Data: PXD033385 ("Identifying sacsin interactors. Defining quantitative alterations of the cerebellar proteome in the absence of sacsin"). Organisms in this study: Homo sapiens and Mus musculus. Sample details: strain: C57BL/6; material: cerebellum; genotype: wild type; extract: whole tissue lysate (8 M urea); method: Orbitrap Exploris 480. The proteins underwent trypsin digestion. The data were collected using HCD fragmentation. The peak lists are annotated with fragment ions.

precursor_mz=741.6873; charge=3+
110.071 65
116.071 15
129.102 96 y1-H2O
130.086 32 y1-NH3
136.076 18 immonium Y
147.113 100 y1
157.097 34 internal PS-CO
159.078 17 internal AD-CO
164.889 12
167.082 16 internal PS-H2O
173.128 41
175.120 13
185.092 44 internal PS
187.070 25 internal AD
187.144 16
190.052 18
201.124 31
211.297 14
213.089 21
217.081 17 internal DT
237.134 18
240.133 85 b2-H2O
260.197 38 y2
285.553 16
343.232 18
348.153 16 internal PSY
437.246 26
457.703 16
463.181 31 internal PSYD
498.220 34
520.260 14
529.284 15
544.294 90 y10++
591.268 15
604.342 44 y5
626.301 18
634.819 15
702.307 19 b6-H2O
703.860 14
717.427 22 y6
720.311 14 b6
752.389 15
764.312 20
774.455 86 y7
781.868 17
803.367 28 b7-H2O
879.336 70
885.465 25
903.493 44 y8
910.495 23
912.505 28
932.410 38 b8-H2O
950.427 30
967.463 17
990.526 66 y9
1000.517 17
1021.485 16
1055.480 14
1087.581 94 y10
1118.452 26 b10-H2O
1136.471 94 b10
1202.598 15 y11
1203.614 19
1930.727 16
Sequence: EKPSYDTEADPSEGLMNVLK
Estimated confidence: 0.99
Chemical formula: C95H151N23O36S | Error: -0.5 ppm | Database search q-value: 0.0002 | Order not fixed by the main ion series: E1-D6, T7-A9, M16-V18